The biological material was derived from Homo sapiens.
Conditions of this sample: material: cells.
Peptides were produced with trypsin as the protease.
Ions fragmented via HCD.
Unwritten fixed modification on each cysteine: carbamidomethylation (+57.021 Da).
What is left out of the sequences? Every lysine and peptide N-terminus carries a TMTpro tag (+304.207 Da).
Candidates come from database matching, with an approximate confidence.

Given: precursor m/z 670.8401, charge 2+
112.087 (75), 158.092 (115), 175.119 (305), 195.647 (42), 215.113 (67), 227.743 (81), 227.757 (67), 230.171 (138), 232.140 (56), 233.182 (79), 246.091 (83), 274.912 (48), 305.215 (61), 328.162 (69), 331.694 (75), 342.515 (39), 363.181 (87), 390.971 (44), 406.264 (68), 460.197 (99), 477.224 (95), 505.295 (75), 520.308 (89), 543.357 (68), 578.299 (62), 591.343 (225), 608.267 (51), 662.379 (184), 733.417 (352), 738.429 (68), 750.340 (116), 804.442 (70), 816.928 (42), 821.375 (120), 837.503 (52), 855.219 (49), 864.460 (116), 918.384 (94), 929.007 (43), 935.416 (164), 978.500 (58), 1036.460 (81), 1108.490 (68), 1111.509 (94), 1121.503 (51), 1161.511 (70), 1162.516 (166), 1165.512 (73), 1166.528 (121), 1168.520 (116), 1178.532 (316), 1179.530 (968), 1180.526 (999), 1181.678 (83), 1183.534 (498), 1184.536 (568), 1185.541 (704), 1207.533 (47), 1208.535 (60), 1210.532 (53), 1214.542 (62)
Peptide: TNAAAMNMGR
Probability: 99%
Elemental formula: C47[13C]7H94N16[15N]2O17S2 | Calculated mass: 1339.6661 Da | Precursor mass error: -0.4 ppm | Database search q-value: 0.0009 | Protein's organism: Homo sapiens | Neutral mass: 1339.666 Da | Stretches of unproven order: none
Annotated peaks:
- 112.087: imm. R-NH3
- 158.092: y1-NH3
- 175.119: y1
- 215.113: y2-NH3
- 232.140: y2
- 305.215: intact tag
- 328.162: internal-NAAA
- 363.181: y3
- 406.264: b1
- 460.197: y4-NH3
- 477.224: y4
- 520.308: b2
- 591.343: b3
- 608.267: y5
- 662.379: b4
- 733.417: b5
- 750.340: y7
- 821.375: y8
- 864.460: b6
- 918.384: y9-NH3
- 935.416: y9
- 978.500: b7